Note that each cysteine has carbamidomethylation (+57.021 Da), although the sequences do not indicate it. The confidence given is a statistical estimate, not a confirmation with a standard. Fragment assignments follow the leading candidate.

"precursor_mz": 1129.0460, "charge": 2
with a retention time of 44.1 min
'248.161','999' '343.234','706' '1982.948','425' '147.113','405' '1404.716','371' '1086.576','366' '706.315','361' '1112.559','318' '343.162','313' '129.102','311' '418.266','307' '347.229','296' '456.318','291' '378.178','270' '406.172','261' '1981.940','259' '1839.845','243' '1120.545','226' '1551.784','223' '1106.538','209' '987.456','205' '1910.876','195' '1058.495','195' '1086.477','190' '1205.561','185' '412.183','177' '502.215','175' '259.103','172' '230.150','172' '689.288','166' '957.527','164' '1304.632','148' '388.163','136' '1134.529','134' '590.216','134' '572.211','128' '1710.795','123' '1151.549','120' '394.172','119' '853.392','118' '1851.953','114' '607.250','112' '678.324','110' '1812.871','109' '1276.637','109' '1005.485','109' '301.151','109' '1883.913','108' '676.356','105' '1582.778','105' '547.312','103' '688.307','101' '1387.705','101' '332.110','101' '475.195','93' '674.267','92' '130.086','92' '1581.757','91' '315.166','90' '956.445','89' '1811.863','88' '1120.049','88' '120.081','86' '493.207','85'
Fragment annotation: [(147.113, "y1 +K"), (248.161, "y2 +T"), (347.229, "y3 +V"), (418.266, "y4 +A"), (547.312, "y5 +E"), (676.356, "y6 +E"), (1151.549, "y10"), (1404.716, "y12 +PR"), (1551.784, "y13 +F"), (1851.953, "y16 +SNV"), (259.103, "b4"), (406.172, "b5 +F"), (493.207, "b6 +S"), (607.250, "b7 +N"), (706.315, "b8 +V"), (853.392, "b9 +F"), (1106.538, "b11 +PR"), (1581.757, "b15"), (1710.795, "b16 +E"), (1839.845, "b17 +E"), (1910.876, "b18 +A"), (1005.485, "b19++ +V"), (129.102, "y1-H2O"), (130.086, "y1-NH3"), (230.150, "y2-H2O"), (1134.529, "y10-NH3"), (1387.705, "y12-NH3"), (1981.940, "y17-NH3"), (388.163, "b5-H2O"), (475.195, "b6-H2O"), (590.216, "b7-NH3"), (688.307, "b8-H2O"), (689.288, "b8-NH3"), (378.178, "a5"), (678.324, "a8"), (1120.049, "p-H2O++"), (1120.545, "p-NH3++"), (301.151, "internal SNV"), (120.081, "imm. F"), (1982.948, "y17-NH3 iso1")]
Assignment: SGGGFSNVFPRPSYQEEAVTK - 0.99
Chemical formula: C100H149N27O33
Share of listed intensity explained: 64%
Cleavages seen: 13 of 20
Protein: Tripeptidyl-peptidase 1 (TPP1, O14773)
Location: 408-428
Neutral mass: 2256.077 Da

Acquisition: This sample is of Homo sapiens origin. Experimental condition: clinical group: histologically normal; time: adult; material: monocytes; extract: basic reversed-phase peptide fractionation; method: basic reversed-phase fractionation, LTQ Orbitrap Elite; fraction: 14. Peptide fragmentation: HCD.